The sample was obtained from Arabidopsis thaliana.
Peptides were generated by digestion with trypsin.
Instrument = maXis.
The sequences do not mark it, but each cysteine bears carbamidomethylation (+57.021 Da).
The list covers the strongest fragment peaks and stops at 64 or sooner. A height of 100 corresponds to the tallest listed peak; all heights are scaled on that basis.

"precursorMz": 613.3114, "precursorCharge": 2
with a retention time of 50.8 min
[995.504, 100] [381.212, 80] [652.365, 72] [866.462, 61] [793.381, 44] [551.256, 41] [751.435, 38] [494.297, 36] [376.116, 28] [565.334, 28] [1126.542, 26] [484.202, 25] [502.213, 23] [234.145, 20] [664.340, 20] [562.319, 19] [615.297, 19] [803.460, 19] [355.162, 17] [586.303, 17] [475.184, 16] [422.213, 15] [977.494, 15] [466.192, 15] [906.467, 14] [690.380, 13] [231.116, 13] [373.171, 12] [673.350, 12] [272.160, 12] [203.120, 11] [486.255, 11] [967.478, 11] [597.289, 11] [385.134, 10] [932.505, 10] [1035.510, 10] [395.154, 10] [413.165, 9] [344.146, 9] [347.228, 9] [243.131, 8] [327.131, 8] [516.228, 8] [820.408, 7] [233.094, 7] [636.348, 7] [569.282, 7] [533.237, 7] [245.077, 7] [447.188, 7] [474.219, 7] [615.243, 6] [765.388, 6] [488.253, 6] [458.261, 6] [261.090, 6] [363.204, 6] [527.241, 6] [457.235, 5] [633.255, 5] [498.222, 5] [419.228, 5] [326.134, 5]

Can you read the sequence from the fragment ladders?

A neutral mass of 1224.608 Da follows from the precursor at m/z 613.3114 with charge 2+.

y series | from C-terminus | start H2O + H+ (19.018):
y2 234.145: +215.127 = possibly K + S (order not shown)
y3 381.212: +147.067 = F
y4 494.297: +113.085 = L/I
y5 565.334: +71.037 = A
y6 652.365: +87.031 = S
y7 751.435: +99.070 = V
y8 866.462: +115.027 = D
y9 995.504: +129.042 = E
y10 1126.542: +131.038 = M
Taking the last y ion from MH+ leaves 99.07 = V

b ladder (N-terminus first), start = proton (1.007):
b2 231.116: +230.109 = possibly E + T, or M + V (order not shown)
b4 475.184: +244.068 = possibly D + E (order not shown)

Partial sequence: VMEDVSALF<gap 215.127>. Any L could be I.

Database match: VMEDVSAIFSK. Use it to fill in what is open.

215.127 Da is SK, whose residues add up to 215.127.
Peptide mass: 1224.606 Da (calculated).

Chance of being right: 0.99
Explained peaks:
ion	m/z
a2+	203.120
b2+	231.116
internal ME-CO	233.094
y2+	234.145
internal ED	245.077
internal ME	261.090
internal SAI	272.160
internal EDV-H2O	326.134
internal EDV	344.146
y3-H2O+	363.204
internal DVSA	373.171
internal MED	376.116
y3+	381.212
internal SAIF	419.228
a4+	447.188
b4+	475.184
y4+	494.297
y5+	565.334
y6+	652.365
y7+	751.435
y8+	866.462
y9-H2O+	977.494
y9+	995.504
y10+	1126.542